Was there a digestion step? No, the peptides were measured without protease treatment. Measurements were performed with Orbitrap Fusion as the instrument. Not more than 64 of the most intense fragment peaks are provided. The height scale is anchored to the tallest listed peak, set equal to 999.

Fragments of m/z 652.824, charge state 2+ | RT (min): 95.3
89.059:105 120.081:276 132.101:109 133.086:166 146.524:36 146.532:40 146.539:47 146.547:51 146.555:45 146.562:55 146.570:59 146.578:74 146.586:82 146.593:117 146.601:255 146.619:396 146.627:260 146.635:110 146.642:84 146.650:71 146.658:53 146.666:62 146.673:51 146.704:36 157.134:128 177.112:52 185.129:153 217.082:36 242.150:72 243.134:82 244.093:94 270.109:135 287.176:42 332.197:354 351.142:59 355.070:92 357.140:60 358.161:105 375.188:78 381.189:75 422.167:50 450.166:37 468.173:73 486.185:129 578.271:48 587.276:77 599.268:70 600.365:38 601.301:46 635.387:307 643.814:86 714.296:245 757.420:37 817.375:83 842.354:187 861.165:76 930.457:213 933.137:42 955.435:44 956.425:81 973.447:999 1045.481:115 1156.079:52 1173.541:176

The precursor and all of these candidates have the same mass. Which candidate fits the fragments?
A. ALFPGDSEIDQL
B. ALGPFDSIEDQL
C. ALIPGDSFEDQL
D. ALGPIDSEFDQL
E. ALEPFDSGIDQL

ALFPGDSEIDQL, choice A.

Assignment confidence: high
Peaks accounted for:
132.101  y1+
375.188  y3+
973.447  y9+
185.129  b2+
332.197  b3+
601.301  b6+
817.375  b8+
930.457  b9+
1045.481  b10+
1173.541  b11+
242.150  y2-H2O+
243.134  y2-NH3+
358.161  y3-NH3+
955.435  y9-H2O+
956.425  y9-NH3+
157.134  a2+
643.814  precursor-H2O++
217.082  int(SE)
244.093  int(DQ)
270.109  int(PGD)
357.140  int(PGDS)
486.185  int(PGDSE)
599.268  int(PGDSEI)
120.081  imm. F